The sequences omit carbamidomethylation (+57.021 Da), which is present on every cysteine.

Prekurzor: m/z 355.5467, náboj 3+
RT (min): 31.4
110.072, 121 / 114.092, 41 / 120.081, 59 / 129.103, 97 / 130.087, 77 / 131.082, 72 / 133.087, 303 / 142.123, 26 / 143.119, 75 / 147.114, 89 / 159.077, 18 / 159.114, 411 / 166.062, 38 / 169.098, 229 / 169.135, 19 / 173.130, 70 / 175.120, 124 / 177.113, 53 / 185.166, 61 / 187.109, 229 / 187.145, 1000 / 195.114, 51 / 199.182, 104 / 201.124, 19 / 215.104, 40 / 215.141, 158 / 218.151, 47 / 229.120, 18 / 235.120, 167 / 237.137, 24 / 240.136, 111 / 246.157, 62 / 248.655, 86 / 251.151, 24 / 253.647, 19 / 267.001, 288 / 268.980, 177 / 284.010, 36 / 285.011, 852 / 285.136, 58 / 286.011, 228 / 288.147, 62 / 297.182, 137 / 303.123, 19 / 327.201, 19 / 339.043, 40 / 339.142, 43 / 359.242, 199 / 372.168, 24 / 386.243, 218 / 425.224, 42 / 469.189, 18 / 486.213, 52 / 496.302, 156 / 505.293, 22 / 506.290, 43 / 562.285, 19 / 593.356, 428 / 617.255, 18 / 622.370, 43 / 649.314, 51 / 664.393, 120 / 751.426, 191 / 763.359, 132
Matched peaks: 175.120 = y1 +R; 246.157 = y2 +A; 359.242 = y3 +L; 496.302 = y4 +H; 248.655 = y4++; 593.356 = y5 +P; 297.182 = y5++; 664.393 = y6 +A; 751.426 = y7 +S; 215.141 = b2 +TL; 187.145 = a2; 110.072 = H immonium
Peptide matches:
* TLVSAPHLAR: firm
Matched intensity: 35%
Backbone bonds with an ion: 8 of 9
Neutral mass: 1063.618 Da
Residues the ladder does not order: T1-L2

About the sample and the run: The sample analysed here came from Homo sapiens. Fragmented by HCD.